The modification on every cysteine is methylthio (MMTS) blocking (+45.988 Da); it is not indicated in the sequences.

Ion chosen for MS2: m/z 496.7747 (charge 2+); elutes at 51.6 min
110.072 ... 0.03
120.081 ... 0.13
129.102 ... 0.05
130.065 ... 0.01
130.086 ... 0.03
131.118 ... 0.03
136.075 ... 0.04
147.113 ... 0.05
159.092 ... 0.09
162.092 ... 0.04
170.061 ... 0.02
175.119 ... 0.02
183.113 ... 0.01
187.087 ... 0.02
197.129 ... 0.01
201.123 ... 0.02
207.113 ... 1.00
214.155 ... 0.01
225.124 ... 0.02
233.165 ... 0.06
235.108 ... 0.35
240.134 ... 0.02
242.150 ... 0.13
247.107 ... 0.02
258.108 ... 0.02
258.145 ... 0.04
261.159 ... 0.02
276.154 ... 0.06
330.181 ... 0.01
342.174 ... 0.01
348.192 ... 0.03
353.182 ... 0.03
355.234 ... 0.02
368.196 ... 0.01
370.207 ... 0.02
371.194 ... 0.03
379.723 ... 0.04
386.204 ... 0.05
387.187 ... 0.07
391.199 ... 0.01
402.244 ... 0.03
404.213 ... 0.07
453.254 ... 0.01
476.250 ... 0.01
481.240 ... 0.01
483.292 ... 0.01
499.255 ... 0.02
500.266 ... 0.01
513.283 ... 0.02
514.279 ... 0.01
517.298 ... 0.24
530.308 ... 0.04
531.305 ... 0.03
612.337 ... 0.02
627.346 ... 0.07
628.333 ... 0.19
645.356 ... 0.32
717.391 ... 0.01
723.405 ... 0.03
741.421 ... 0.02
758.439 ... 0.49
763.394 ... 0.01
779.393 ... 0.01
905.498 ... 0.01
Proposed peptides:
1) SFIQLQEK	99%
Modified residues: none
Elemental formula: C45H73N11O14
Error: +1.0 ppm
Backbone bonds with an ion: 7 of 7
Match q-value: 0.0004
Observed mass: 991.535 Da
Order taken from the database: none
Assigned peaks:
m/z 120.08: imm. F
m/z 129.10: y1-18
m/z 130.09: y1-17
m/z 147.11: y1
m/z 207.11: a2
m/z 214.16: int IQ-28
m/z 233.17: int FI-28
m/z 235.11: b2
m/z 242.15: int IQ
m/z 258.11: int QE
m/z 258.15: y2-18
m/z 261.16: int FI
m/z 276.15: y2
m/z 330.18: b3-18
m/z 348.19: b3
m/z 353.18: int LQE-18
m/z 355.23: int IQL
m/z 370.21: int QLQ
m/z 371.19: int LQE
m/z 379.72: y6^2+
m/z 386.20: y3-18
m/z 387.19: y3-17
m/z 404.21: y3
m/z 453.25: y7^2+
m/z 476.25: b4
m/z 483.29: int IQLQ
m/z 500.27: y4-17
m/z 517.30: y4
m/z 627.35: y5-18
m/z 628.33: y5-17
m/z 645.36: y5
m/z 717.39: b6
m/z 741.42: y6-17
m/z 758.44: y6
m/z 905.50: y7

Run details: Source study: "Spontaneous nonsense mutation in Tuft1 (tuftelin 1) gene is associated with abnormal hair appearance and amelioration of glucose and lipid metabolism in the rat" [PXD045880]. organism=Rattus norvegicus. The study asks how a spontaneous nonsense mutation in the Tuft1 gene, found in the BXH6 recombinant inbred rat strain, affects glucose and lipid metabolism. Liver proteomes of four wild-type and four Tuft1 mutant BXH6 rats were compared by label-free DDA proteomics. Experimental condition: strain: BXH6 recombinant inbred; material: liver; genotype: Tuft1 nonsense mutant. Digestion protease: trypsin. Precursors were fragmented using HCD; instrument: Orbitrap Exploris 480.